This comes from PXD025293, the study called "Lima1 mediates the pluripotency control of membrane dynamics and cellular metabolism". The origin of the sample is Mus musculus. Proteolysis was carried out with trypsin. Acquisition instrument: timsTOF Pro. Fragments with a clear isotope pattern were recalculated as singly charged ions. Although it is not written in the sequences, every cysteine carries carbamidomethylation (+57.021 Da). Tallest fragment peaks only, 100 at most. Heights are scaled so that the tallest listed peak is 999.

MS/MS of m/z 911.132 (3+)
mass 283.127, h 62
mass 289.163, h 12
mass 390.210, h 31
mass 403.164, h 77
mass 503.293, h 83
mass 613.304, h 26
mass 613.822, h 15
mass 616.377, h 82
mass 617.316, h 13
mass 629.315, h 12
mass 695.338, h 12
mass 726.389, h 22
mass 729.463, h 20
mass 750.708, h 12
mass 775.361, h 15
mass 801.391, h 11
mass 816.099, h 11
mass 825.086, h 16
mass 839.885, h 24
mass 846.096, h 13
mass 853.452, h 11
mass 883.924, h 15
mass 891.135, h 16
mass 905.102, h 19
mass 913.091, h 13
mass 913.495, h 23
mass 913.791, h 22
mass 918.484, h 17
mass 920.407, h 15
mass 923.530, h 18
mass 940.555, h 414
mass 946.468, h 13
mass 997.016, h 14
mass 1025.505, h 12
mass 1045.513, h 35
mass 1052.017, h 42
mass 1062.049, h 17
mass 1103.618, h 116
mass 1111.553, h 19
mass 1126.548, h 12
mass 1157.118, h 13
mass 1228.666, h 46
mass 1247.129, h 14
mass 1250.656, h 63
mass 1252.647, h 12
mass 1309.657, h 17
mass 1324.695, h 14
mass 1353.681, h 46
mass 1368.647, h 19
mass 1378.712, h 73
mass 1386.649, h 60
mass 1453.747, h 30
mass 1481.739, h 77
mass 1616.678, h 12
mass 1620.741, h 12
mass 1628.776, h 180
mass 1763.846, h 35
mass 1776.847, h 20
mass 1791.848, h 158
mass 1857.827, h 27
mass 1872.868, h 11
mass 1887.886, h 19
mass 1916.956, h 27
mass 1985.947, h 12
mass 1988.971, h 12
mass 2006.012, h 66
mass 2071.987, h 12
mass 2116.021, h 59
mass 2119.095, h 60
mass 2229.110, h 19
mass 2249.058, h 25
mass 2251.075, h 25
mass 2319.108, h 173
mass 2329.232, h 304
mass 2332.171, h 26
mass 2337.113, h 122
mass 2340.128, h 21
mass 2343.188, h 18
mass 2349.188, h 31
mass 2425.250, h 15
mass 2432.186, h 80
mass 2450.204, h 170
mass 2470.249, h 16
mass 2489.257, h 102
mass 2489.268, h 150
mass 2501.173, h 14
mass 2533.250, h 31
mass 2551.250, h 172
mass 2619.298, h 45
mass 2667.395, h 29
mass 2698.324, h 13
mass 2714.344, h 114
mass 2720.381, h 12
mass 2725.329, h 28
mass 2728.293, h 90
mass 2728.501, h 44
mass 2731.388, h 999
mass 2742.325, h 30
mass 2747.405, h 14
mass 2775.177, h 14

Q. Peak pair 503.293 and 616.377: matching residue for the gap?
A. Spacing 113.084 -> leucine or isoleucine (L/I), residue mass 113.084.

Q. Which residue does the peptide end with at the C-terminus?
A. Arginine, R.

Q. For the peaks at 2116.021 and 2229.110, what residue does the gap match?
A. The residue matching the gap of 113.089 is leucine or isoleucine (L/I), residue mass 113.084.

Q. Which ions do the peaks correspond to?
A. y2 +NR 289.16, y3 +T 390.21, y4 +L 503.29, y5 +I 616.38, y6 +I 729.46, y8 +PN 940.56, y9 +Y 1103.62, y10 +M[+15.9949] 1250.66, y12 +GA 1378.71, y15 2+ +LDV 853.45, y17 +YH 2006.01, y18 +I 2119.10, y20 +PL 2329.23, y21 +C 2489.27, y22 2+ +E 1309.66, b3 +IEC 403.16, b5 +PL 613.30, b6 +I 726.39, b11 1353.68, b13 +GA 1481.74, b14 +M[+15.9949] 1628.78, b15 +Y 1791.85, b18 +PNI 2116.02, b19 +I 2229.11, y8-NH3 923.53, y10-NH3 2+ 617.32, y17-NH3 1988.97, b21-H2O 2425.25, a13 1453.75, a15 1763.85, prec 2731.39

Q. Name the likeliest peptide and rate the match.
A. IECPLIYHLDVGAM[+15.9949]YPNIILTNR (almost certain, 99%)

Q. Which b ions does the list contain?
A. b3, b5, b6, b11, b13, b14, b15, b18 and b19.